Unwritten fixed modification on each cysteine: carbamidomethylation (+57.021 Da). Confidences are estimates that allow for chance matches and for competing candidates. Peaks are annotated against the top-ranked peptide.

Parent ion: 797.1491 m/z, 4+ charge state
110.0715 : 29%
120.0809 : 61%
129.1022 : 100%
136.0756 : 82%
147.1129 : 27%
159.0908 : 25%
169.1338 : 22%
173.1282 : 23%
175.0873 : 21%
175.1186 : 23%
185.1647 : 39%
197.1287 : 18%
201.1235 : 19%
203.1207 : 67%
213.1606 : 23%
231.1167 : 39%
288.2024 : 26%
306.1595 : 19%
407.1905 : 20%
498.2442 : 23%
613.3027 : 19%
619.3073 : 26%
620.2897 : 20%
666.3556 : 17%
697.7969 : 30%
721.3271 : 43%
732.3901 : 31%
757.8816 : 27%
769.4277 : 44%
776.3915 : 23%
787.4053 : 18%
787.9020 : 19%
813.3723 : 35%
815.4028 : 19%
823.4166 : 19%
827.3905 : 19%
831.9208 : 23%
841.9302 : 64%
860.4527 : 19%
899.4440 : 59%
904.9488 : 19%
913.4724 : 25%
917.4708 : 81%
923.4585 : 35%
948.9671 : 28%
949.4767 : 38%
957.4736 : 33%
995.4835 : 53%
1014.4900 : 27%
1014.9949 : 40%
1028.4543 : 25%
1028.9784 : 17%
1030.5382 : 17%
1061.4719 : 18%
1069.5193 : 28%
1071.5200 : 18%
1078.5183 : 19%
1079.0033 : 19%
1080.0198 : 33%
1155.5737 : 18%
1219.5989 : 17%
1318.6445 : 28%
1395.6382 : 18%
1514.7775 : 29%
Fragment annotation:
175.12: y1
288.20: y2
619.31: y5
732.39: y6
860.45: y7
917.47: y8
1030.54: y9
831.92: b15 2+
913.47: b16 2+
1078.52: b19 2+
899.44: b24 3+
1079.00: y20-H2O 2+
823.42: b15-NH3 2+
904.95: b16-NH3 2+
1069.52: b19-H2O 2+
110.07: imm H
136.08: imm Y
Proposed sequence: QILELEERHSAEVAGYQDSIGQLESDLR, probability 0.90
Molecular formula: C135H217N39O50 | Calculated monoisotopic mass: 3184.5636 Da | Error: +1.1 ppm | Explained intensity: 28% | Bond coverage: 10 of 27 | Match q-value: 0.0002 | Source protein: Alpha-internexin (Ina, P46660) | Organism: Mus musculus | Precursor neutral mass: 3184.567 Da

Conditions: The study's record names Homo sapiens and Mus musculus. Sample conditions: strain: C57BL/6; material: cerebellum; genotype: Sacs knockout; extract: whole tissue lysate (8 M urea); method: Orbitrap Exploris 480. Proteins were subjected to digestion with trypsin. The data were collected using HCD fragmentation.